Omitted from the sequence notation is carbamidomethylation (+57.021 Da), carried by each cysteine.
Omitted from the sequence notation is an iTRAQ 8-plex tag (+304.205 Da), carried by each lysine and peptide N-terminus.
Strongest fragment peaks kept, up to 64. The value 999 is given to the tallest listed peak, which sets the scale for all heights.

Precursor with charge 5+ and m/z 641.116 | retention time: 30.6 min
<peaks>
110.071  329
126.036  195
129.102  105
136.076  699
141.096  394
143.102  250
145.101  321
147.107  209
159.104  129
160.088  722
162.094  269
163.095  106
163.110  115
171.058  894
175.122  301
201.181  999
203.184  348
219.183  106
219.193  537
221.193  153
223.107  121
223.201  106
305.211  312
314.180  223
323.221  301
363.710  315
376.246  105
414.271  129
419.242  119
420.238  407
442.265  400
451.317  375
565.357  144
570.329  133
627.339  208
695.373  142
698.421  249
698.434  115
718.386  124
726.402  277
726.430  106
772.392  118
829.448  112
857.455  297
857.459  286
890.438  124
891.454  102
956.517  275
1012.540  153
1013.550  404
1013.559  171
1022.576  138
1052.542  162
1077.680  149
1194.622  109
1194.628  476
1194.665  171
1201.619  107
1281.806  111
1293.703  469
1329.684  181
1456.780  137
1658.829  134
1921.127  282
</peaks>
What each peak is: y1+ +K at 451.32; b1+ +H at 442.27; b2+ +Q at 570.33; b3+ +G at 627.34; b3++ at 314.18; b4+ +V at 726.43; b4++ at 363.71; b5+ +M at 857.46; b6+ +V at 956.52; b7+ +G at 1013.55; a1+ at 414.27; a4+ at 698.42; Imm-H at 110.07; whole tag at 305.21
Peptide call: HQGVMVGMESCGIHETTFNSIMK
Probability: 90%
Modifications: only the fixed ones; Chemical formula: C122[13C]14H221N37[15N]2O41S4; Share of listed intensity explained: 23%; Bonds covered: 8 of 22; Protein's organism: Mus musculus; Order taken from the database: M8-M22

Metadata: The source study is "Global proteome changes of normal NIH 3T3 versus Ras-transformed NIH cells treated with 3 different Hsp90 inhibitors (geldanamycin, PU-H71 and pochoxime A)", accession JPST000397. The sample material stems from Mus musculus. Sample conditions: material: cultured fibroblast cells; time: 24 h treatment; medium: DMEM with 10% fetal bovine serum; mixed in run: normal NIH-3T3 and Ras-transformed NIH-3T3 cells treated with vehicle (DMSO), geldanamycin, PU-H71 or pochoxime A. Cleaved with trypsin. The mass spectrometer was TripleTOF 5600.